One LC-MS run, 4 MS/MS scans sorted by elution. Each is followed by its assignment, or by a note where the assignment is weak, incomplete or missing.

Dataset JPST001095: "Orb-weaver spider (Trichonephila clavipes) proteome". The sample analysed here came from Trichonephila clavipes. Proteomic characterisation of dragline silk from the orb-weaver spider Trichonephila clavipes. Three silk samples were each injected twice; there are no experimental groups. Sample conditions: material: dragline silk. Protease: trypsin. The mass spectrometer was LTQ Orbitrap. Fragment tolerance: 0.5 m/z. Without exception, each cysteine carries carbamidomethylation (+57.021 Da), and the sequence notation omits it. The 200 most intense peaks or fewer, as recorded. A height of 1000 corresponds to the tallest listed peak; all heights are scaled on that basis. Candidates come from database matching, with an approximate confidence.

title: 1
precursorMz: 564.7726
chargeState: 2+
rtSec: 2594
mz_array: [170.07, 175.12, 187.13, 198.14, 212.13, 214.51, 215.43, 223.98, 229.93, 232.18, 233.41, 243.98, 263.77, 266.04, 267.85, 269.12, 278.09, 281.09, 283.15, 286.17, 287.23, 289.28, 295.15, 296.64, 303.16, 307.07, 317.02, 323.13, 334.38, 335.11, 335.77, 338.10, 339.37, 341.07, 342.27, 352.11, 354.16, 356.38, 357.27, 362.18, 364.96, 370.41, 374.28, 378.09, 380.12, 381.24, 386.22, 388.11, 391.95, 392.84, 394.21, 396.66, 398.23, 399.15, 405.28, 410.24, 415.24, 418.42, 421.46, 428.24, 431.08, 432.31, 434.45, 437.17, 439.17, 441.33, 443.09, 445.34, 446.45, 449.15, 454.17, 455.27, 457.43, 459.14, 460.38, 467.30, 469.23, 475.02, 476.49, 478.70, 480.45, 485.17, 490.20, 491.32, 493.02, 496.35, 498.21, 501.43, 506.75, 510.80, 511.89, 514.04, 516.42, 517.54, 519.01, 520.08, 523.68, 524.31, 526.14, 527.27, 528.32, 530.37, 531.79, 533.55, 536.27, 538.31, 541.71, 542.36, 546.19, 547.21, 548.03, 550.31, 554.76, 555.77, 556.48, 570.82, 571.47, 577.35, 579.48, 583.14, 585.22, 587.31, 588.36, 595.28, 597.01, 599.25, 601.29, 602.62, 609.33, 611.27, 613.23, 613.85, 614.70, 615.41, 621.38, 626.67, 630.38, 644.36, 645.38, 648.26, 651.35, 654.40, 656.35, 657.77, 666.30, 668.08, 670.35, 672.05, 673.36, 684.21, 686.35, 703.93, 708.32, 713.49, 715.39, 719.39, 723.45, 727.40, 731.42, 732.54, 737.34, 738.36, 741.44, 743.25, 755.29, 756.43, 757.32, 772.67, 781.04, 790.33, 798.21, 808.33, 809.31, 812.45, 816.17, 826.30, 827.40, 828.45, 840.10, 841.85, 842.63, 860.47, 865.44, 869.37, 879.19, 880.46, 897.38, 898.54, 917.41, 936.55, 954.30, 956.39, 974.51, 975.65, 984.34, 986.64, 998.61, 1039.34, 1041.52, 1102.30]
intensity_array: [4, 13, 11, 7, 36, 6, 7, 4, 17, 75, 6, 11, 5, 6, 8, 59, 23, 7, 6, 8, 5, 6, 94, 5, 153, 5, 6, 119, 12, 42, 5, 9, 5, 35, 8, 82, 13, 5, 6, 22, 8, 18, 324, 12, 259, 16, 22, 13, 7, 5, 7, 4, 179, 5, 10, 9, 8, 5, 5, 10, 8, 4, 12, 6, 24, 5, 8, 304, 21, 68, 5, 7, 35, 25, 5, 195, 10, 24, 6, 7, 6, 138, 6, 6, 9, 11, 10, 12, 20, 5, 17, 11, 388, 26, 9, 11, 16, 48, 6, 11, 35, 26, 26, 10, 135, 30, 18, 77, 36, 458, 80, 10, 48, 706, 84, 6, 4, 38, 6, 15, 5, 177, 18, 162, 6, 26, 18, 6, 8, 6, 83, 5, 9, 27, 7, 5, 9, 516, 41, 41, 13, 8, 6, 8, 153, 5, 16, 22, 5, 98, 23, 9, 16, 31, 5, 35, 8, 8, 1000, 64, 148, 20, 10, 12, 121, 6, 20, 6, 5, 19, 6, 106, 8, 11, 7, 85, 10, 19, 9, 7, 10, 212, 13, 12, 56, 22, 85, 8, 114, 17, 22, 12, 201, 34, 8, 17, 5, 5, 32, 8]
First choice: GPGGESGAAAAAAAA
ID confidence: 0.90
Alternative assignments: none close
Measured neutral mass: 1127.531 Da | Termini: one end was not made by the enzyme
Labelled peaks: 232.18 [y(3)], 303.16 [y(4)], 374.28 [y(5)], 445.34 [y(6)], 516.42 [y(7)], 587.31 [y(8)], 644.36 [y(9)], 731.42 [y(10)], 860.47 [y(11)], 917.41 [y(12)], 974.51 [y(13)], 212.13 [b(3)], 269.12 [b(4)], 398.23 [b(5)], 485.17 [b(6)], 542.36 [b(7)], 613.23 [b(8)], 684.21 [b(9)], 755.29 [b(10)], 826.30 [b(11)], 897.38 [b(12)], 380.12 [b(5)-H2O], 467.30 [b(6)-H2O], 524.31 [b(7)-H2O], 595.28 [b(8)-H2O], 666.30 [b(9)-H2O], 737.34 [b(10)-H2O], 808.33 [b(11)-H2O], 555.77 [prec-H2O++], 381.24 [b(5)-H2O 13C], 399.15 [b(5) 13C], 446.45 [y(6) 13C], 517.54 [y(7) 13C], 588.36 [y(8) 13C], 645.38 [y(9) 13C], 732.54 [y(10) 13C], 738.36 [b(10)-H2O 13C], 756.43 [b(10) 13C], 809.31 [b(11)-H2O 13C], 827.40 [b(11) 13C], 898.54 [b(12) 13C], 975.65 [y(13) 13C]

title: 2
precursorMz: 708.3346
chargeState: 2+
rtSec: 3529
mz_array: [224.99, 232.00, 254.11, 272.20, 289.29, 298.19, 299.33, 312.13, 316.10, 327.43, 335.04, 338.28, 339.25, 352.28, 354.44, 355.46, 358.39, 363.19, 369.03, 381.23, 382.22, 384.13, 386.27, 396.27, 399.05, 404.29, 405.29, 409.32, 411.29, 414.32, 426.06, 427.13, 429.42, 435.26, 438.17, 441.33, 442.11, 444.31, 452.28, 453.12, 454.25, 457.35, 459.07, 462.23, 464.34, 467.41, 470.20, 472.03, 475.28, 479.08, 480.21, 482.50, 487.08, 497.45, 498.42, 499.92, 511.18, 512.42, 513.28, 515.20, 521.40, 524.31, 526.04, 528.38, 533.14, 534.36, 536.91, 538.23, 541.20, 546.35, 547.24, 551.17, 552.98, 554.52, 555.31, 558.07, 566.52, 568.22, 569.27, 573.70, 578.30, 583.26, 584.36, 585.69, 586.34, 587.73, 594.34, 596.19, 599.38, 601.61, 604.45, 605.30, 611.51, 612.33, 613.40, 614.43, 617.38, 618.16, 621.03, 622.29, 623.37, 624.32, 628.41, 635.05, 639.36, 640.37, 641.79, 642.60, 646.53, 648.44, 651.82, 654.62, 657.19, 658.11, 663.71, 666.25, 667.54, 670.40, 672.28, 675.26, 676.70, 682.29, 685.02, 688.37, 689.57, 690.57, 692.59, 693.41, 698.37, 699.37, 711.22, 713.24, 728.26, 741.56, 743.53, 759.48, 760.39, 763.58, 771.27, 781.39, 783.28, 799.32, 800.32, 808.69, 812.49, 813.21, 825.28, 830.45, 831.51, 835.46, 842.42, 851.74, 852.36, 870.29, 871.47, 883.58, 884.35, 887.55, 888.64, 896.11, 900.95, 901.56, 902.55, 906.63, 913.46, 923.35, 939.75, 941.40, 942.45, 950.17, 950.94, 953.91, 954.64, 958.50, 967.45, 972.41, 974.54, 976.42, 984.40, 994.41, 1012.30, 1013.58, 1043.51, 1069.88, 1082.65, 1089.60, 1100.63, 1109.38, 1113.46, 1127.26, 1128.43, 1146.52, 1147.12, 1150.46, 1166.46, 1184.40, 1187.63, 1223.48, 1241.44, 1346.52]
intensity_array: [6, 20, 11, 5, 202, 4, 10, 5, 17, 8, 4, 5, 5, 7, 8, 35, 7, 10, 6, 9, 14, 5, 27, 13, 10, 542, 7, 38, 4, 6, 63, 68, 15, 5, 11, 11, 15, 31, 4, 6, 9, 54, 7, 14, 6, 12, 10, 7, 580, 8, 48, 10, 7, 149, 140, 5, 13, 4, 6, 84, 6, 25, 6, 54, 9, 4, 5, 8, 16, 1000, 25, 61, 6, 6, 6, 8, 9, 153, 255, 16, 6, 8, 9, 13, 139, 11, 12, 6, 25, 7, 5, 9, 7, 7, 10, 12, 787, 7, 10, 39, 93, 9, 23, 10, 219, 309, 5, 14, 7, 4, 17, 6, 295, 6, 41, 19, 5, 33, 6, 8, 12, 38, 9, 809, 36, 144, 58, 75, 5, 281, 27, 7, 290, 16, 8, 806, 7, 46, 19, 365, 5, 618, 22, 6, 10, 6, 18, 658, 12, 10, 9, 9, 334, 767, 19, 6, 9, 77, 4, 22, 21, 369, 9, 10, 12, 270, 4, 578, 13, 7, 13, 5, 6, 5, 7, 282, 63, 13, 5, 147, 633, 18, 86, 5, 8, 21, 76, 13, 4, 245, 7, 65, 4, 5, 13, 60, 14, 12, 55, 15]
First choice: no reliable match
Measured neutral mass: 1414.655 Da

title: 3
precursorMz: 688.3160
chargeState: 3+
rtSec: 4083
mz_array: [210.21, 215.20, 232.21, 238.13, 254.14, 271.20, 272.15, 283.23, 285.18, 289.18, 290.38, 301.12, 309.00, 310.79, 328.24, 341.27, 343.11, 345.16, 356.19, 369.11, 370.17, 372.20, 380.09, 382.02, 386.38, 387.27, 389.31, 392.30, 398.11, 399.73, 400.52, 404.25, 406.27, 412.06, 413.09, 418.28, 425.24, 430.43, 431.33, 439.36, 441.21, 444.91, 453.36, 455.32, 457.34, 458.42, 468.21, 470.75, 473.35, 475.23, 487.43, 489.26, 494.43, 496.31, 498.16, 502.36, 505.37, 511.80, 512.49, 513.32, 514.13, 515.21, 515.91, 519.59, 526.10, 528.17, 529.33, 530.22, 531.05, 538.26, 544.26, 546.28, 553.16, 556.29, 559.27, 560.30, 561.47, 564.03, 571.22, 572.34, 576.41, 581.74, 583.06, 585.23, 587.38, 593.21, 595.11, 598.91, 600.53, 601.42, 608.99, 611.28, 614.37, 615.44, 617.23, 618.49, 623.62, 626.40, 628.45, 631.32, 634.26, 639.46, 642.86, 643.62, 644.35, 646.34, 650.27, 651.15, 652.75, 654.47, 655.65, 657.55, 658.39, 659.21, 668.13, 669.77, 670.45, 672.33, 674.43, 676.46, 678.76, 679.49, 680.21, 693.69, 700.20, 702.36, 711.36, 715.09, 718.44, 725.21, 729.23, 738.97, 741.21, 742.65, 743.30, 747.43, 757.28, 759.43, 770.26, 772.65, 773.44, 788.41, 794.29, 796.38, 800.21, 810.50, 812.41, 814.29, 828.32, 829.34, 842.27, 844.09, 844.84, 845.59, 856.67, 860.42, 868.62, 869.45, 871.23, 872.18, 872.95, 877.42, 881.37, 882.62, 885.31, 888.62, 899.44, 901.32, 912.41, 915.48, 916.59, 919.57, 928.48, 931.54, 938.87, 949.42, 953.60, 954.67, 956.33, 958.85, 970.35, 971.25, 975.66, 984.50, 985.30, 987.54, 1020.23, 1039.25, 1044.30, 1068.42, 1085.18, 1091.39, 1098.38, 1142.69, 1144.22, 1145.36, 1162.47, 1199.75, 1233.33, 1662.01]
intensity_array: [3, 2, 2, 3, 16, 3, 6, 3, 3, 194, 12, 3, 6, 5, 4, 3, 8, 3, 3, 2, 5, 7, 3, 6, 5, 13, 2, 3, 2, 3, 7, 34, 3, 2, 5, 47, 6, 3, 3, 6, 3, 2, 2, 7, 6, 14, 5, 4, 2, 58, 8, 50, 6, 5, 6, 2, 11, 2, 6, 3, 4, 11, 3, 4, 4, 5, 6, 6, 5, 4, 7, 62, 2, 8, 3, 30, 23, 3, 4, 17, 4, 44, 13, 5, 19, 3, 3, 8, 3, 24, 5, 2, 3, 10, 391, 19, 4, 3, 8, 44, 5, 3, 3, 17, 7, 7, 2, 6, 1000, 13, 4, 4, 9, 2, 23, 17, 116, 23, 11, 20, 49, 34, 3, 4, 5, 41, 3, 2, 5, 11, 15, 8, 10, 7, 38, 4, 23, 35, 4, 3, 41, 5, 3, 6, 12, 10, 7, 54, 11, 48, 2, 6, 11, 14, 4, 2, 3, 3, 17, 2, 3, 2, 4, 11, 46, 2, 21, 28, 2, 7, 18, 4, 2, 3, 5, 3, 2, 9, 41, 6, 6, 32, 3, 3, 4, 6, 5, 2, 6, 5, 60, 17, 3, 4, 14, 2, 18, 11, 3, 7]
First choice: GGYGELGGVS[Formyl]DAAAAAAAAADGGR
ID confidence: 0.20
Alternative assignments: [Formyl]-GGYGELGGVSDAAAAAAAAADGGR (prob. 0.15)
Measured neutral mass: 2061.926 Da
Labelled peaks for the leading candidate: 289.18 [y(3)], 404.25 [y(4)], 475.23 [y(5)], 546.28 [y(6)], 759.43 [y(9)], 901.32 [y(11)], 581.74 [b(13)++], 652.75 [b(15)++], 670.45 [y(8)-H2O], 560.30 [b(6)-NH3], 679.49 [b(16)-H2O++], 617.23 [y(7) or b(14)++]

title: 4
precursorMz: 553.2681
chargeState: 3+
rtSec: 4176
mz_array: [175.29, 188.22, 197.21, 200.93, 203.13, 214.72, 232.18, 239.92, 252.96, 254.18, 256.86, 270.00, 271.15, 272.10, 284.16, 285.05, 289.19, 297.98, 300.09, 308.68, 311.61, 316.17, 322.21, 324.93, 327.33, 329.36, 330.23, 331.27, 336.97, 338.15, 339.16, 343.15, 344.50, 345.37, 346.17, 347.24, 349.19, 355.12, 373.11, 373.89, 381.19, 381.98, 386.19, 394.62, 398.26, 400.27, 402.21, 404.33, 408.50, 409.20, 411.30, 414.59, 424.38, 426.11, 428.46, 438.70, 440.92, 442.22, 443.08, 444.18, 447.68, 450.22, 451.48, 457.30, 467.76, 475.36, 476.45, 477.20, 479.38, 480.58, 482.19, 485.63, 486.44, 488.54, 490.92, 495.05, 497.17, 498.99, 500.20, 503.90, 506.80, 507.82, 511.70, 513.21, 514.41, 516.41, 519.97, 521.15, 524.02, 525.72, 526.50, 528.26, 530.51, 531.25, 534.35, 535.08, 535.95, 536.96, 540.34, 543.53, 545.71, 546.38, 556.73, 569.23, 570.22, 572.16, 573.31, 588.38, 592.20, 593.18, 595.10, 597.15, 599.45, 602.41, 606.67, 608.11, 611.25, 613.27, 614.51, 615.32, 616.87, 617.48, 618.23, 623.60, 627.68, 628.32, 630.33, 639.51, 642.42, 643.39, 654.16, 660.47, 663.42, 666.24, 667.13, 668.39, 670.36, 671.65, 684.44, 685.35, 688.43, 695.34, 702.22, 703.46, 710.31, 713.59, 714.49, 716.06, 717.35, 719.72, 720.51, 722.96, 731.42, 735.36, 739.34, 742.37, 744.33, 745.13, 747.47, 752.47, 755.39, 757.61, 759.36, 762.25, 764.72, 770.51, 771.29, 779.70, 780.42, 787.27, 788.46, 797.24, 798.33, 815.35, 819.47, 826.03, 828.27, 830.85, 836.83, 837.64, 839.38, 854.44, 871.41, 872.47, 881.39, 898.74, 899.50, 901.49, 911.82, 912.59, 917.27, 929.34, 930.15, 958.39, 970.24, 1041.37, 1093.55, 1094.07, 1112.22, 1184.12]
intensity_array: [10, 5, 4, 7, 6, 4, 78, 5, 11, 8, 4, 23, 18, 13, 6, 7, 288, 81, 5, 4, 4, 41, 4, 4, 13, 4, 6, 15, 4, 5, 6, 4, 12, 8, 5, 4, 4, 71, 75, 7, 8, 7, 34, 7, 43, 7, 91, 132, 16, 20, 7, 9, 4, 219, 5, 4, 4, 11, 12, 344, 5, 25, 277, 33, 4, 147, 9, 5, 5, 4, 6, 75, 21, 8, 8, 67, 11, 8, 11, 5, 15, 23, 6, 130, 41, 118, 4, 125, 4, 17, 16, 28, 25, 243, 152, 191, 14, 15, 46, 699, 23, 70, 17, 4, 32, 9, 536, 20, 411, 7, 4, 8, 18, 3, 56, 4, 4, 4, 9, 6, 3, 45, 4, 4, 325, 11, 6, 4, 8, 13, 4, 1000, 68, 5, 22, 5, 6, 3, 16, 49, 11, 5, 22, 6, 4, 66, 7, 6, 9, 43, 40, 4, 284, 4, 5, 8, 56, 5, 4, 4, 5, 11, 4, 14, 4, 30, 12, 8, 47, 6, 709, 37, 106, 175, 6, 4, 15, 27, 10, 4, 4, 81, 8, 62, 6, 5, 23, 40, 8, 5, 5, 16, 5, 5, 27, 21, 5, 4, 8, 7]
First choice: GGDS[Formyl]GAAAAAAAAAAADGRK
ID confidence: 0.20
Alternative assignments: [Formyl]-GGDSGAAAAAAAAAAADGRK (prob. 0.15)
Measured neutral mass: 1656.782 Da
Labelled peaks for the leading candidate: 475.36 [y(4)], 546.38 [y(5)], 617.48 [y(6)], 901.49 [y(10)], 451.48 [y(10)++], 534.35 [y(19)+++], 402.21 [b(5)], 899.50 [b(12)], 450.22 [b(12)++], 1041.37 [b(14)], 521.15 [b(14)++], 592.20 [b(16)++], 457.30 [y(4)-H2O], 528.26 [y(5)-H2O], 476.45 [y(4) 13C]